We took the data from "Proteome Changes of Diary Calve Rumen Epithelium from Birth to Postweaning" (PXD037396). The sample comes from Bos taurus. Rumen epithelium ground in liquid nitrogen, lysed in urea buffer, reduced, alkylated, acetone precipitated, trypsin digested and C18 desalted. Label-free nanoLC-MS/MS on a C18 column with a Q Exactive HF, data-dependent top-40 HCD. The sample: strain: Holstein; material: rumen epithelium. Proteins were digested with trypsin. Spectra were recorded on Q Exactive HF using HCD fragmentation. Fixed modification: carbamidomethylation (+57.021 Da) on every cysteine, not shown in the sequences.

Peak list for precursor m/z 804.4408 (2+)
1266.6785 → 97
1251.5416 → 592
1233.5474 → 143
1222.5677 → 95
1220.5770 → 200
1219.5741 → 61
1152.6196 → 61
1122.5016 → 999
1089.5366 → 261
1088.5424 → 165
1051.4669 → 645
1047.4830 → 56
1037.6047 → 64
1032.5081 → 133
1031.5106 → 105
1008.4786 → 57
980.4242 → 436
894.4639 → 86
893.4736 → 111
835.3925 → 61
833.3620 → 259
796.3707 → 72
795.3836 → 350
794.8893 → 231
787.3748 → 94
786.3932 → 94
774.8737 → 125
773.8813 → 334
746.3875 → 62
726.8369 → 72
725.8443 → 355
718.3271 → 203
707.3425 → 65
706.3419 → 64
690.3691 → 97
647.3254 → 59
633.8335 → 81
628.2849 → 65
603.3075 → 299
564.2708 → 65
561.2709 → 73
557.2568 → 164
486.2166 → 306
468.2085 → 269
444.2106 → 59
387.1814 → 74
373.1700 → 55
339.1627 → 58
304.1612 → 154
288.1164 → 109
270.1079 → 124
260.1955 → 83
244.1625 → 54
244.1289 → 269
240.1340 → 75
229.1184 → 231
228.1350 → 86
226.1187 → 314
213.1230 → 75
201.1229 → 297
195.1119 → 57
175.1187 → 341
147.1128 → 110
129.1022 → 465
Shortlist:
1. DIINDGKDHLVQIK: 90%
Mods: none; Theoretical neutral mass: 1606.8679 Da; Precursor mass error: -0.5 ppm; Explained intensity: 16%; Bonds covered: 9 of 13; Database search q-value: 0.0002; Source protein: Laminin subunit alpha-3 (LAMA3, A0AAA9RWY8); Position in protein: 2671-2684; Protein's organism: Bos taurus; Observed mass: 1606.867 Da; Order not fixed by the main ion series: D1-I2, K7-H9, V11-Q12
Identified fragments:
129.1022,y1-H2O
201.1229,a2
229.1184,b2
147.1128,y1
1266.6785,y11
690.3691,y12^2+
260.1955,y2
633.8335,y11^2+
561.2709,b10^2+
628.2849,b6
1037.6047,y9
1152.6196,y10
1008.4786,b9